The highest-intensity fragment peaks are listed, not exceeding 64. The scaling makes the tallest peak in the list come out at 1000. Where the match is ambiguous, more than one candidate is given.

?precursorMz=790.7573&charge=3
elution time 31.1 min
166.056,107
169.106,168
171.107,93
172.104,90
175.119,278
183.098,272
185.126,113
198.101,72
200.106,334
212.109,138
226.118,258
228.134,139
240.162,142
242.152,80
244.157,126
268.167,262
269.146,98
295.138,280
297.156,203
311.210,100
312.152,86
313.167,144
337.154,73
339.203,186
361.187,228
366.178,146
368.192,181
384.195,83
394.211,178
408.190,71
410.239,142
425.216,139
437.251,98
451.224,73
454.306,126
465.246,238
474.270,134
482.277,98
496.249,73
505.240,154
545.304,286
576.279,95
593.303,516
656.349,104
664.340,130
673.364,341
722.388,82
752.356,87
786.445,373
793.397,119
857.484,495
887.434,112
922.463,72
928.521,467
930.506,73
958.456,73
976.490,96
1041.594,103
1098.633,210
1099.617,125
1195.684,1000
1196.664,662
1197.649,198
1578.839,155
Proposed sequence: AQPAGPAAQPGGTAPGLAALQALGER - 99%
Elemental formula: C102H168N32O33 | Theoretical neutral mass: 2369.2452 Da | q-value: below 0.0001 | Protein match: Filensin (Bfsp1, A2AMT1) | Species: Mus musculus | Neutral mass: 2369.250 Da
Peaks accounted for:
166.056,107 (unknown)
169.106,168 (unknown)
171.107,93 (unknown)
172.104,90 (unknown)
175.119,278 (y1)
183.098,272 (unknown)
185.126,113 (unknown)
198.101,72 (unknown)
200.106,334 (b2)
212.109,138 (unknown)
226.118,258 (QP internal)
228.134,139 (unknown)
240.162,142 (unknown)
242.152,80 (LQ internal)
244.157,126 (unknown)
268.167,262 (PGL internal)
269.146,98 (unknown)
295.138,280 (unknown)
297.156,203 (b3)
311.210,100 (unknown)
312.152,86 (unknown)
313.167,144 (unknown)
337.154,73 (unknown)
339.203,186 (APGL internal)
361.187,228 (y3)
366.178,146 (unknown)
368.192,181 (b4)
384.195,83 (unknown)
394.211,178 (PAGPA internal)
408.190,71 (b5-NH3)
410.239,142 (PGLAA internal)
425.216,139 (b5)
437.251,98 (unknown)
451.224,73 (unknown)
454.306,126 (unknown)
465.246,238 (PAAQP internal)
474.270,134 (y4)
482.277,98 (unknown)
496.249,73 (unknown)
505.240,154 (b6-NH3)
545.304,286 (y5)
576.279,95 (b7-NH3)
593.303,516 (b7)
656.349,104 (unknown)
664.340,130 (b8)
673.364,341 (y6)
722.388,82 (unknown)
752.356,87 (unknown)
786.445,373 (y7)
793.397,119 (unknown)
857.484,495 (y8)
887.434,112 (unknown)
922.463,72 (unknown)
928.521,467 (y9)
930.506,73 (unknown)
958.456,73 (unknown)
976.490,96 (unknown)
1041.594,103 (y10)
1098.633,210 (y11)
1099.617,125 (unknown)
1195.684,1000 (y12)
1196.664,662 (unknown)
1197.649,198 (unknown)
1578.839,155 (y17)

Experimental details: Species sampled: Mus musculus. The sample: strain: C57BL/6J; material: retina; extract: global proteome (no glycan enrichment). Protease used: trypsin. Acquisition was done on LTQ Orbitrap Velos.